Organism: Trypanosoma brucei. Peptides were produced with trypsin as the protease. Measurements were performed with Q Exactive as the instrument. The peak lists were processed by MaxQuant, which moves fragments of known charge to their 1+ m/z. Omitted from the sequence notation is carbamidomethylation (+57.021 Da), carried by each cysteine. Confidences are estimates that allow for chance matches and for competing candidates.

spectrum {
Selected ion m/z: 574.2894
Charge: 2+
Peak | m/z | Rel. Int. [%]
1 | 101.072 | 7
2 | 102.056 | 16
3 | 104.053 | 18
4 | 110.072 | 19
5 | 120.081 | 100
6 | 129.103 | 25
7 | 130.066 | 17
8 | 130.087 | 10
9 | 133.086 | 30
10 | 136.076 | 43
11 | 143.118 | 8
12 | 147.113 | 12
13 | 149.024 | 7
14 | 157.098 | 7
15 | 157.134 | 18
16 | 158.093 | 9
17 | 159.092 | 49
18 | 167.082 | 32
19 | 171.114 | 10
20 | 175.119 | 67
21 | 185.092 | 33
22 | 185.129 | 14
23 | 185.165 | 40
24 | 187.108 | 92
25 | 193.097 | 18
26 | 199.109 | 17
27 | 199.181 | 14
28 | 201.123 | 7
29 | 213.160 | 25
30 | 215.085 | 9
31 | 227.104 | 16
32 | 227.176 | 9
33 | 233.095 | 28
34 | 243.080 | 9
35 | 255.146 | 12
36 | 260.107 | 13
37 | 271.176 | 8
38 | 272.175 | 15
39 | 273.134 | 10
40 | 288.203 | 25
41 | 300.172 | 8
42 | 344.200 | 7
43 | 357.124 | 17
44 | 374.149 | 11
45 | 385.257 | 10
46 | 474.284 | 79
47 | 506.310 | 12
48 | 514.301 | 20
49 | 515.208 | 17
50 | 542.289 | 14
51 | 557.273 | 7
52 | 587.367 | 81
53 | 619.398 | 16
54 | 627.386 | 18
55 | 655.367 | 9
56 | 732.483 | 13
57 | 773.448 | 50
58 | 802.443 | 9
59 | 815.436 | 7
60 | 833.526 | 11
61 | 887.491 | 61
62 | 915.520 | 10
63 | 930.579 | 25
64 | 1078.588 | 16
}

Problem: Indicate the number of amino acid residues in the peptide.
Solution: Residue count: 8.

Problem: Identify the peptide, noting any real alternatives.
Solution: EMNWLWIR
Confidence: 99%
Other possibilities: n/a

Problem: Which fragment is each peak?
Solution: a1+ (102.056) | immonium M (104.053) | y1-NH3+ (158.093) | immonium W (159.092) | y1+ (175.119) | a2+ (233.095) | b2-H2O+ (243.080) | y2-NH3+ (271.176) | y2+ (288.203) | b3-H2O+ (357.124) | y3+ (474.284) | y4+ (587.367) | y5+ (773.448) | y6+ (887.491)

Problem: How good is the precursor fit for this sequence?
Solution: m/z (calc) = 574.2895; error = -0.2 ppm.